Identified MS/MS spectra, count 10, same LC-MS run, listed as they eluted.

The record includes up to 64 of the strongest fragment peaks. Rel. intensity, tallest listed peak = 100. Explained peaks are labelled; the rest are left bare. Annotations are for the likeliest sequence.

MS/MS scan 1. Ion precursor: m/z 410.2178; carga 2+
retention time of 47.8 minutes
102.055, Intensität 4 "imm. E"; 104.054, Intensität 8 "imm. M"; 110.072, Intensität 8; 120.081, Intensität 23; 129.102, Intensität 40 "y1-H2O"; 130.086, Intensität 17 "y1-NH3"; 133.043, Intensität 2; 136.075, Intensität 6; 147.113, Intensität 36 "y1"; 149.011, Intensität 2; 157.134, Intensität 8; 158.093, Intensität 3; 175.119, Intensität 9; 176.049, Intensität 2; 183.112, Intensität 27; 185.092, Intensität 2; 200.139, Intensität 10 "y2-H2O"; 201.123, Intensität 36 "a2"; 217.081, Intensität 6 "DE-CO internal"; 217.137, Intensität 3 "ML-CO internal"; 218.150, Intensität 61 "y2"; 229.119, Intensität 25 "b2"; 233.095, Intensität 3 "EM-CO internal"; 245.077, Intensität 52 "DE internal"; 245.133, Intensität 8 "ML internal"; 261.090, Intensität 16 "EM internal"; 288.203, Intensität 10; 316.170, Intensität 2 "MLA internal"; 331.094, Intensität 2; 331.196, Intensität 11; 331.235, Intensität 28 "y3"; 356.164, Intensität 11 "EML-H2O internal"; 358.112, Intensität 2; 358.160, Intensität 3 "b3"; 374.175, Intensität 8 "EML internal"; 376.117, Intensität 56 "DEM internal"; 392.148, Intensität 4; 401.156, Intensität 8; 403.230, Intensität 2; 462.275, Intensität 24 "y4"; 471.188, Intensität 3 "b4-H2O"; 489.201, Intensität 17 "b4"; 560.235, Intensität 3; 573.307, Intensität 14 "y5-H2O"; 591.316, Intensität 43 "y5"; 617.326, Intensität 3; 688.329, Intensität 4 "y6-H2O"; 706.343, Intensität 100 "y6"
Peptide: LDEMLAK
Conf.: high, 99%
Calculated mass: 818.4208 Da; Explained intensity: 82%; Protein match: adenylate kinase (SHCRBa_033_L16_R_120, A0A059Q1V6)

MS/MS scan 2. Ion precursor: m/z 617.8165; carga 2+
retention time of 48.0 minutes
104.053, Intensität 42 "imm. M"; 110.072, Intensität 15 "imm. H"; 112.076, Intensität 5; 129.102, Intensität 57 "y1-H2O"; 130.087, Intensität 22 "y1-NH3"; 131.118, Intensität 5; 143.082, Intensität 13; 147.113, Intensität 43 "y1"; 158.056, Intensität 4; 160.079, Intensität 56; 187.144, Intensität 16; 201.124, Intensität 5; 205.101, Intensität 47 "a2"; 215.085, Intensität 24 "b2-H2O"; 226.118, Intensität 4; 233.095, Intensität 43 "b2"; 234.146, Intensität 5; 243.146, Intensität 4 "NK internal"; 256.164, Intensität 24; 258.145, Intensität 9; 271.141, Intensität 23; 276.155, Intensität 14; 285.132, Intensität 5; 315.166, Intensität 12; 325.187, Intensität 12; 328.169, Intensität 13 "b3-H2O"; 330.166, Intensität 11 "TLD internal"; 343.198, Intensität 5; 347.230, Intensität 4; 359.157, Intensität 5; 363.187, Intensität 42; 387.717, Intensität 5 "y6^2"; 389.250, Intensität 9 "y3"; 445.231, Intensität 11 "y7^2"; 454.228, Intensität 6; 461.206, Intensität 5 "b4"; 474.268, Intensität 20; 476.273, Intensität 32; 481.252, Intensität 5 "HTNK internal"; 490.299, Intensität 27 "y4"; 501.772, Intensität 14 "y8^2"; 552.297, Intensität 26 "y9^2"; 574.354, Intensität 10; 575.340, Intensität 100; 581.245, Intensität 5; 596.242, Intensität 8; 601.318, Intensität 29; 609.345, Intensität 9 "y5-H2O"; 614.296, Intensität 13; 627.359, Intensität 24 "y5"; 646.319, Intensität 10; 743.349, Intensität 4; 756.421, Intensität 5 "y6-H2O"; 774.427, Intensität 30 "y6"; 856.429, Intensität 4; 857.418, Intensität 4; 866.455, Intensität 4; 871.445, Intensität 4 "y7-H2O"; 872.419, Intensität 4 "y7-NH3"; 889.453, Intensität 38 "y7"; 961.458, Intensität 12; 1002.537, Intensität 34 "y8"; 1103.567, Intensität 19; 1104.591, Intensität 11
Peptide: MTLDFHTNKK
Conf.: high, 99%
Calculated mass: 1233.6176 Da; Explained intensity: 51%

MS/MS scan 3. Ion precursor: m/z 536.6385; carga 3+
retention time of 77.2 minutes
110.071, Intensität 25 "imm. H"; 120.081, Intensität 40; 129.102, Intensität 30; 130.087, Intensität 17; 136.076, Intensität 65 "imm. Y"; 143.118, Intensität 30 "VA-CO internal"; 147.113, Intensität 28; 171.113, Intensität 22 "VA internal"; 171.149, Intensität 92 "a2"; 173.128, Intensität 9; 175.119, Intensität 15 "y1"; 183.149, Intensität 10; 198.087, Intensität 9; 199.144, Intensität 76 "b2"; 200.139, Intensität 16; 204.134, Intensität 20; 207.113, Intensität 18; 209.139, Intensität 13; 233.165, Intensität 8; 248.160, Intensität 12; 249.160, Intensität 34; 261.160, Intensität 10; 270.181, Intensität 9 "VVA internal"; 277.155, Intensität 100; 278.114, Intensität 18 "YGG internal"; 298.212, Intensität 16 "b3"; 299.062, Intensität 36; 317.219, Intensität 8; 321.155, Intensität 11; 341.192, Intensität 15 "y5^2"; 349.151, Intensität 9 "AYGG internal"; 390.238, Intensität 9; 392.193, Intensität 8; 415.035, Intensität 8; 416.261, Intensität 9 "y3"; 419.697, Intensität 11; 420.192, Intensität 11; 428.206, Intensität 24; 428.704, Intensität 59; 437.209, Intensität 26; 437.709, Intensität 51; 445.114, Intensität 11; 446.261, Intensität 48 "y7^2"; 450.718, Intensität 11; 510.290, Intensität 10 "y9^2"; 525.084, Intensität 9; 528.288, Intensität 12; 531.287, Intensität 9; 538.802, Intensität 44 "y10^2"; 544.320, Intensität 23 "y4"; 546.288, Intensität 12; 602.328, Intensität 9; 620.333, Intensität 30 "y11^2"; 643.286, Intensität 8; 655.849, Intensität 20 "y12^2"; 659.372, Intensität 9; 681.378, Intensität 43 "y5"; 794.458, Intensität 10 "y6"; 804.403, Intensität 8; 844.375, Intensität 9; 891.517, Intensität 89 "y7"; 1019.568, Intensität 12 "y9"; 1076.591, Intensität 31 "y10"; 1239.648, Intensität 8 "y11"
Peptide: VVVAYGGAPIHQQLR
Conf.: high, 99%
Calculated mass: 1606.8944 Da; Explained intensity: 51%

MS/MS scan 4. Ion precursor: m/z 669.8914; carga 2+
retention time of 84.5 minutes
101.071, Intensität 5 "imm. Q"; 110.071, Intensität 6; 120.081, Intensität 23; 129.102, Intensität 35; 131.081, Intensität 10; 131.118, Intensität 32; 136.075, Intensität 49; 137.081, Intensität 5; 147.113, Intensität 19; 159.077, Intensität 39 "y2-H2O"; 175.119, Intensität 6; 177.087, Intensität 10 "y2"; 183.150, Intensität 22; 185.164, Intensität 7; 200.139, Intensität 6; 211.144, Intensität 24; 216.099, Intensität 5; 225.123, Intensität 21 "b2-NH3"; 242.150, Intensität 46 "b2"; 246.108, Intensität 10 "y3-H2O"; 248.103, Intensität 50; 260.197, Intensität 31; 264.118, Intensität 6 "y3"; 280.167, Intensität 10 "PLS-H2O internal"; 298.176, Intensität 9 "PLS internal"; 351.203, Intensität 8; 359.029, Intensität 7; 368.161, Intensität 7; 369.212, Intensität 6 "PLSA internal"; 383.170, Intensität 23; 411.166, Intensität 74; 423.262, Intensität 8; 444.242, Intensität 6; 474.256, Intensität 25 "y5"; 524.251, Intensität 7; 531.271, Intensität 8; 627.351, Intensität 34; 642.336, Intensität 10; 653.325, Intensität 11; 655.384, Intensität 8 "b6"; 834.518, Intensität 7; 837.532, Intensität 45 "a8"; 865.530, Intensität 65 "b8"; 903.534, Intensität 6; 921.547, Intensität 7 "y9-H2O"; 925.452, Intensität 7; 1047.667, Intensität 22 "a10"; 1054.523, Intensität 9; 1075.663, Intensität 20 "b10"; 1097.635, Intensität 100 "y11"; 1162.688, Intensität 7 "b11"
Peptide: IQSAVRPIPLSAS
Conf.: fairly high, 90%
Calculated mass: 1337.7667 Da; Explained intensity: 45%; Protein match: Cleavage and polyadenylation specificity factor (SHCRBa_261_M16_R_400, A0A059Q140)

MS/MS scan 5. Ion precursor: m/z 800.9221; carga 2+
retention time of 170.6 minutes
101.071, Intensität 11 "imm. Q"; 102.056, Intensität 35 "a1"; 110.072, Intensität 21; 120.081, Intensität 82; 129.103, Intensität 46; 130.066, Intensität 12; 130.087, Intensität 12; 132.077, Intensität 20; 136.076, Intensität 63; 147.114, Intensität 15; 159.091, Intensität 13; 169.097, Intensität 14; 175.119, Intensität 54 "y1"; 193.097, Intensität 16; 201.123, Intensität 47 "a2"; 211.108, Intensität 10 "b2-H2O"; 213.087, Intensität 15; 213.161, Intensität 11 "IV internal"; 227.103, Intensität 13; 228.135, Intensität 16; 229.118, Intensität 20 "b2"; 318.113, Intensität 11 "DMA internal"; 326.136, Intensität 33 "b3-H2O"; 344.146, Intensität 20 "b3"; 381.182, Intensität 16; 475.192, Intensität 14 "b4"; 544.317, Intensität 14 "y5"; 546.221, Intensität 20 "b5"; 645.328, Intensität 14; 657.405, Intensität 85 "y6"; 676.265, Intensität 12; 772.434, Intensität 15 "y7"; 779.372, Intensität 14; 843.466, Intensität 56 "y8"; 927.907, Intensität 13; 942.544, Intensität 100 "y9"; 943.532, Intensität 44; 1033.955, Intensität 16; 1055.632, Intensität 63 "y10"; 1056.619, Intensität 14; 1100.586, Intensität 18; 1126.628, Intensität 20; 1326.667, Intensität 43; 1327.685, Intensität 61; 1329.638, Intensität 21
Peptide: EVDMAIVADLGALQR
Conf.: high, 99%
Calculated mass: 1599.8290 Da; Explained intensity: 48%

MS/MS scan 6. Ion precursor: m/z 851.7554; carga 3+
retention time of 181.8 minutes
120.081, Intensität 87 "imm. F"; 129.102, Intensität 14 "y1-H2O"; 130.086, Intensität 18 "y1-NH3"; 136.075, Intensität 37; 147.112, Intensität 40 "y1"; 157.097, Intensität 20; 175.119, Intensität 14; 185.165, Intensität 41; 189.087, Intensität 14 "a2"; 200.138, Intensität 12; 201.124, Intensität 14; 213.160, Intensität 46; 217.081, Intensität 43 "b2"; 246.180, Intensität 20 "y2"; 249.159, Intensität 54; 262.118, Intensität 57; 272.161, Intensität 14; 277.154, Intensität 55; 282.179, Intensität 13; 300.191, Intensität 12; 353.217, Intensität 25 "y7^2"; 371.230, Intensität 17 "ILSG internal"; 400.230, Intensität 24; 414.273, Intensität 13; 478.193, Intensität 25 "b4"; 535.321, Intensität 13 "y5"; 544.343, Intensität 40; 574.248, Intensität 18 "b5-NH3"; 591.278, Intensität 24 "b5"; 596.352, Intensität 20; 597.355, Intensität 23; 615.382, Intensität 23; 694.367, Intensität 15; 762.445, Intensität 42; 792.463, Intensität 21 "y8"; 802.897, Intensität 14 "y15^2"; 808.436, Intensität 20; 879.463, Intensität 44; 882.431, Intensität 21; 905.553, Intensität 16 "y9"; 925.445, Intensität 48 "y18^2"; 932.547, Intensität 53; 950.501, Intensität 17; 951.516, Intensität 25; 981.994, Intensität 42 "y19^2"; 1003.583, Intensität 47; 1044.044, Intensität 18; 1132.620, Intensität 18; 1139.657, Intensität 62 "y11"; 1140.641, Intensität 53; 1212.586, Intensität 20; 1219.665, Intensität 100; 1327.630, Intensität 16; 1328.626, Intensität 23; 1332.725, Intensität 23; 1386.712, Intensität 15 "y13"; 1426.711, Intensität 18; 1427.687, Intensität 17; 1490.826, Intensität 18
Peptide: SEFNILSGTSMSC[+57.0215]PHISGLAAFVK
Conf.: high, 99%
Calculated mass: 2552.2403 Da; Explained intensity: 33%; Protein match: Serine protease (SHCRBa_098_M18_F_30, A0A059Q265)

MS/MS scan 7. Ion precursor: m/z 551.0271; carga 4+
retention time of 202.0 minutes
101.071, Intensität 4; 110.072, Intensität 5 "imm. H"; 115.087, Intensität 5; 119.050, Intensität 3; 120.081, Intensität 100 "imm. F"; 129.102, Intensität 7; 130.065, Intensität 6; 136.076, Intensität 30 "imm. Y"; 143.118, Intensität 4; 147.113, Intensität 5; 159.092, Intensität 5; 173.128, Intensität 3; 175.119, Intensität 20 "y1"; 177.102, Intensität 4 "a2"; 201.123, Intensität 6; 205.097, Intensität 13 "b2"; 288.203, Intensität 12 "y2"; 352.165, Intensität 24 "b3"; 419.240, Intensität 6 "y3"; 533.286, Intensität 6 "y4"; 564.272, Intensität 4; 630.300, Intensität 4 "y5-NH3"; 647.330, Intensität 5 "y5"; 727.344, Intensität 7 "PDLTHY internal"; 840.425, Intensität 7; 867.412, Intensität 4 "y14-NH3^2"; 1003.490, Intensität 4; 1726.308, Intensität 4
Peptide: FGFVPDLTHYLYTNNMLR
Conf.: fairly high, 90%
Calculated mass: 2200.0775 Da; Explained intensity: 79%

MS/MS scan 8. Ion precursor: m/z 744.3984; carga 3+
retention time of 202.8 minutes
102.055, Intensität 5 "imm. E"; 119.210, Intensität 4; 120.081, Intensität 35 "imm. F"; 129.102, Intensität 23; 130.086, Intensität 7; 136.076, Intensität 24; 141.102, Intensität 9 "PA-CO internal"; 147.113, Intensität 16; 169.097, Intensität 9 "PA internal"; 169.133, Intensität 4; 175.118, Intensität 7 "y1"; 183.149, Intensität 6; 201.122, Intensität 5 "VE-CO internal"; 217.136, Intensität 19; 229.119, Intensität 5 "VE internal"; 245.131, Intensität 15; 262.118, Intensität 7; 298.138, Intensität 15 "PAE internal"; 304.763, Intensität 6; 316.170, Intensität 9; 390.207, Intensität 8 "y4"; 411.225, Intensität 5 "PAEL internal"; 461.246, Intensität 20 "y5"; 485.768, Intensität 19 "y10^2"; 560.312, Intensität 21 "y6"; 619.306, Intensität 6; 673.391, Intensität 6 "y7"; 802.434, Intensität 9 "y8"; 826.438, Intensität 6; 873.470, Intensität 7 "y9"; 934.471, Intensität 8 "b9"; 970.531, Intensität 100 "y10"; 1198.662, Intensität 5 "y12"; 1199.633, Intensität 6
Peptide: [+42.0106]-M[+15.9949]LAVFSGAVVEVPAELVAAGSR
Conf.: fairly high, 90%
Calculated mass: 2230.1668 Da; Explained intensity: 65%

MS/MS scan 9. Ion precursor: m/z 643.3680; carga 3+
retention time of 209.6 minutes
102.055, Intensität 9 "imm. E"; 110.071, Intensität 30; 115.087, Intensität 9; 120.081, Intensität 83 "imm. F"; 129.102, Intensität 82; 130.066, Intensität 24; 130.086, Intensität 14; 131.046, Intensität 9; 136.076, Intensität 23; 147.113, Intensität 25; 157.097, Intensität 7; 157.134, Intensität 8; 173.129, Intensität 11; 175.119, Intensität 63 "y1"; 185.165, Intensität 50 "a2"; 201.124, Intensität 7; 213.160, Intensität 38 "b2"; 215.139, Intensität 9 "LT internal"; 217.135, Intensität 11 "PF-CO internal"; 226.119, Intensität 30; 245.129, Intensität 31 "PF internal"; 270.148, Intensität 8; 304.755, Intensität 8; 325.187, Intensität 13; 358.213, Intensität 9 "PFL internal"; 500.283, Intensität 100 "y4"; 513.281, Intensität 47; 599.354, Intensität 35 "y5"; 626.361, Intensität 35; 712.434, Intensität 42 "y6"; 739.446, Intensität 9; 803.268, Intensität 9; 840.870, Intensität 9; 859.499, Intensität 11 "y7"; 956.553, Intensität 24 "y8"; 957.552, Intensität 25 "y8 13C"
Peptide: LVLTFEPATPFLVPLDR
Conf.: fairly high, 90%
Calculated mass: 1927.0819 Da; Explained intensity: 56%

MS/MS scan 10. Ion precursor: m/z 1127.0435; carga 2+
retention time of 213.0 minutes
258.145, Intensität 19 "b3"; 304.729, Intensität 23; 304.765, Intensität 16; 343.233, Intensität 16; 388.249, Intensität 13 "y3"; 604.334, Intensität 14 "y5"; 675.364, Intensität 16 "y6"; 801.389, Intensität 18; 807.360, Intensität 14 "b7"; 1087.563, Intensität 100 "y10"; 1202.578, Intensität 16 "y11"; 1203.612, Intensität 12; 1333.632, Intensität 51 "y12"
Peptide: LSGLEC[+57.0215]FLMDPDSLASELQK
Conf.: fairly high, 90%
Calculated mass: 2252.0705 Da; Explained intensity: 74%

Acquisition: The proteins had been digested by trypsin. The data come from Q Exactive.